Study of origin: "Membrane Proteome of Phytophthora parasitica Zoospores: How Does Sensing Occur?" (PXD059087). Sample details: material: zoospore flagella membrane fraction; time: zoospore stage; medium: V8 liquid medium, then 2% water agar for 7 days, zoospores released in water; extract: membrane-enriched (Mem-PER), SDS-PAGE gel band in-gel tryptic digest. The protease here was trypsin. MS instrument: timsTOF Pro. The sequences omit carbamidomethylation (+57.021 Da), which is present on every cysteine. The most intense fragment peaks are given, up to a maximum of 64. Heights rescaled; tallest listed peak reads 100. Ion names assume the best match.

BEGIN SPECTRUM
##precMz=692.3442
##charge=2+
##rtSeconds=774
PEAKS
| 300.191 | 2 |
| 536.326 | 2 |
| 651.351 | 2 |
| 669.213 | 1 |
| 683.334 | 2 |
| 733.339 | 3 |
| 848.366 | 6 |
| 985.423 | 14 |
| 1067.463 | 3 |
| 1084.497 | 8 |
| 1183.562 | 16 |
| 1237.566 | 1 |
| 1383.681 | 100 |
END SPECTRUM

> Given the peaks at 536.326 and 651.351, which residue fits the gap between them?
The match is aspartate (D): gap 115.025, residue mass 115.027.

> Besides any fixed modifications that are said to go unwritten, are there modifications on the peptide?
No, nothing to report.

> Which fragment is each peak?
{"b(3)": 300.191, "b(5)": 536.326, "b(6)": 651.351, "precursor-H2O²⁺": 683.334, "y(7)": 733.339, "y(8)": 848.366, "y(9)": 985.423, "b(10)": 1067.463, "y(10)": 1084.497, "y(11)": 1183.562, "b(12)": 1237.566, "precursor": 1383.681}

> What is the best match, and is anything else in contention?
SIVVHDGEDDLGK
P(correct): 0.99

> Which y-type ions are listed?
y7, y8, y9, y10 and y11.

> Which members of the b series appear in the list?
b3, b5, b6, b10 and b12.

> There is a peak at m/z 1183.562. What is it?
The identity of the m/z 1183.562 peak is y(11): the last 11 residues (VVHDGEDDLGK), charge 1+.